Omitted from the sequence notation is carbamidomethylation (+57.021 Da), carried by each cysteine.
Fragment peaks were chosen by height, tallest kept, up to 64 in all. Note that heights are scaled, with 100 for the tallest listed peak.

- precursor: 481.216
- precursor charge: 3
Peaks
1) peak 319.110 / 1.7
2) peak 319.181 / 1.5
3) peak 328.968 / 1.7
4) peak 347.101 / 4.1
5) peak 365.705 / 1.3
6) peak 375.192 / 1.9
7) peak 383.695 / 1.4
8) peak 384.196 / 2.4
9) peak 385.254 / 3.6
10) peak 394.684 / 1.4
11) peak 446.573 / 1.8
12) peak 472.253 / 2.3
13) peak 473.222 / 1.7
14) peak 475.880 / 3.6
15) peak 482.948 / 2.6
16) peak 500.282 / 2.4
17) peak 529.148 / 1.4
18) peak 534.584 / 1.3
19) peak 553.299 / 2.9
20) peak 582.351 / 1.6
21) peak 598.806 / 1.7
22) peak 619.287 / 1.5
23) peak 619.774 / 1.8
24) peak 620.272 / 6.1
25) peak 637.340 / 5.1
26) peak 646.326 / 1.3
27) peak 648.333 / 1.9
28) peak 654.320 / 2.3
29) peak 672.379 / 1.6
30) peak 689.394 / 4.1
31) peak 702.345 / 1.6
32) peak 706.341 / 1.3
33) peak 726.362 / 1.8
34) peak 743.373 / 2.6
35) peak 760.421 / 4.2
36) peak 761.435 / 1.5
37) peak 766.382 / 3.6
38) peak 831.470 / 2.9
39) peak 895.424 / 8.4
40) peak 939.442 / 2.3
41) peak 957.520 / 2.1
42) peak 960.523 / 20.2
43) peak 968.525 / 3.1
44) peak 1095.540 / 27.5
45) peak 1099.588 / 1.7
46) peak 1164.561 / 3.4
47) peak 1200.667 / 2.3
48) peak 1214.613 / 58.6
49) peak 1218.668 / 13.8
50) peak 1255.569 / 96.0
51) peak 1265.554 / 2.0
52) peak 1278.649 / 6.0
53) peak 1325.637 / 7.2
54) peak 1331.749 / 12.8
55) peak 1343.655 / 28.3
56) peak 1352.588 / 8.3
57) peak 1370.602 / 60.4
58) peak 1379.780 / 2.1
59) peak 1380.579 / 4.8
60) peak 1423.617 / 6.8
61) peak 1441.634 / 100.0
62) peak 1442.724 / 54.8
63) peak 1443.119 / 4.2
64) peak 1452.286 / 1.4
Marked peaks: {"319.110": "a3", "347.101": "b3", "383.695": "y6++", "385.254": "y3", "500.282": "y4", "619.287": "y9-H2O++", "619.774": "y9-NH3++", "637.340": "y5", "766.382": "y6", "895.424": "y7", "1095.540": "y8", "1255.569": "y9", "1352.588": "y10-H2O", "1370.602": "y10", "1441.634": "parent"}
Assignment: ADCK[+72.0211]EEHDIPR
Assignment confidence: 90%
Monoisotopic mass: 1440.6303 Da
Intensity explained: 52%
Precursor neutral mass: 1440.626 Da
Residues whose order the peaks leave open: I9-R11

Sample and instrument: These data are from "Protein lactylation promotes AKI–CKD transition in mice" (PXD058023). Organism: Mus musculus. For digestion, trypsin was used. MS instrument: timsTOF Pro. Peaks come from MaxQuant's processed lists, in which most multiply charged fragments are given as 1+.